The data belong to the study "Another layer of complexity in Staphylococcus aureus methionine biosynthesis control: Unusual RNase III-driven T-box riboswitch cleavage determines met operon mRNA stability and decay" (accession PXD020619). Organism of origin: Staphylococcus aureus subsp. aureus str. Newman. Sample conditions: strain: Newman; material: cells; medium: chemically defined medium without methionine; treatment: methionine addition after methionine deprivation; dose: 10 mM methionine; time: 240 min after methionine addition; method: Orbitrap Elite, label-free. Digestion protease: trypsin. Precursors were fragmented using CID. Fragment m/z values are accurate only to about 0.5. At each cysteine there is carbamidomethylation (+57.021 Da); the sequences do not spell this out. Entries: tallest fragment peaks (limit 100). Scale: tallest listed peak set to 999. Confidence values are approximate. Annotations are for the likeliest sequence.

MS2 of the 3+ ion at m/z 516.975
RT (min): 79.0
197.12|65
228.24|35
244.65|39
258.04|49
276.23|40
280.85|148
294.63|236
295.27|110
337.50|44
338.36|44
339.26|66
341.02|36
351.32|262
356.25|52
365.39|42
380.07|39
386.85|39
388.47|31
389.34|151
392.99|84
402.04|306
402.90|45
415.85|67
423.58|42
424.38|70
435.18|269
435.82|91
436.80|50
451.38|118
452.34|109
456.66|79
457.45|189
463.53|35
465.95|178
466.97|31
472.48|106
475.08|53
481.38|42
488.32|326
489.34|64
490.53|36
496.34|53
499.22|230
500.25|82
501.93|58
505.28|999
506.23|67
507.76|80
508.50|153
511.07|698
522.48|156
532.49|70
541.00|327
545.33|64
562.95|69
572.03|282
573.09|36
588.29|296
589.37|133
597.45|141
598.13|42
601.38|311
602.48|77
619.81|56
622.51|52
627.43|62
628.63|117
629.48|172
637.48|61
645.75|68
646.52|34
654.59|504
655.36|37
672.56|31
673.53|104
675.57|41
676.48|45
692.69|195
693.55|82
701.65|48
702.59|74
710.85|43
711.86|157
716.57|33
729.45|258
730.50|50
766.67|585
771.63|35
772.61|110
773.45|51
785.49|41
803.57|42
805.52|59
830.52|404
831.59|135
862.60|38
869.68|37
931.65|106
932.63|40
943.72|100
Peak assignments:
276.23	y2 +EK
389.34	y3 +I
488.32	y4 +V
601.38	y5 +I
729.45	y6 +Q
830.52	y7 +T
415.85	y7^2+
943.72	y8 +I
472.48	y8^2+
541.00	y9^2+ +H
597.45	y10^2+ +I
654.59	y11^2+ +N
356.25	b3 +QIN
588.29	b5-18
351.32	b6-18^2+
465.95	b8-18^2+
522.48	b9-18^2+
572.03	b10-18^2+
628.63	b11-18^2+
511.07	precursor-18^3+
489.34	y4 isotope
602.48	y5 isotope
730.50	y6 isotope
831.59	y7 isotope
Possible peptides: {"QINIHITQIVIEK": 0.99}
Molecular formula: C70H121N19O20
Explained intensity: 41%
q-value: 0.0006
Species: Staphylococcus aureus
Observed mass: 1547.903 Da
Order taken from the database: Q1-I2, E12-K13